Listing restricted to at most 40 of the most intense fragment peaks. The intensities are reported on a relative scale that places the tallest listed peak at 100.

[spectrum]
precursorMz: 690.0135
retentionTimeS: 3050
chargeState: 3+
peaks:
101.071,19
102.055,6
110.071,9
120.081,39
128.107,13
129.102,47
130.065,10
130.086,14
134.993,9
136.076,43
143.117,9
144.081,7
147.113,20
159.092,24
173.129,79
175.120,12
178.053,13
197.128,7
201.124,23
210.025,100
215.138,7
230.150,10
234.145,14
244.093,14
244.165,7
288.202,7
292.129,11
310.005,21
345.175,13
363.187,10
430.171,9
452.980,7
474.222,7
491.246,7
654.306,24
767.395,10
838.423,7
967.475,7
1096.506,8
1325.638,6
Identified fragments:
147.113  y1
234.145  y2
363.187  y3
491.246  y4
654.306  y5
767.395  y6
838.423  y7
967.475  y8
1096.506  y9
1325.638  y11
201.124  b2
129.102  y1-18
130.086  y1-17
345.175  y3-18
474.222  y4-17
173.129  a2
197.128  int. IT-18
215.138  int. IT
230.150  int. TK
244.093  int. QD
292.129  int. YQ
430.171  int. QDW
101.071  immonium Q
102.055  immonium E
136.076  immonium Y
159.092  immonium W
ID: SIQDWITKEEAIYQESK (0.99)
Molecular formula: C92H142N22O32; Theoretical neutral mass: 2067.0161 Da; Intensity explained: 63%; Bond coverage: 11 of 16; Source protein: Sperm-associated antigen 17 (SPAG17, Q6Q759); Location: 856-872; Species: Homo sapiens; Precursor neutral mass: 2067.019 Da; Residues the ladder does not order: S1-I2, Q3-I6, T7-K8

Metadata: The sample under study is from Homo sapiens. Sample conditions: material: ejaculated spermatozoa. Protein cleavage by trypsin. Dissociation method: HCD.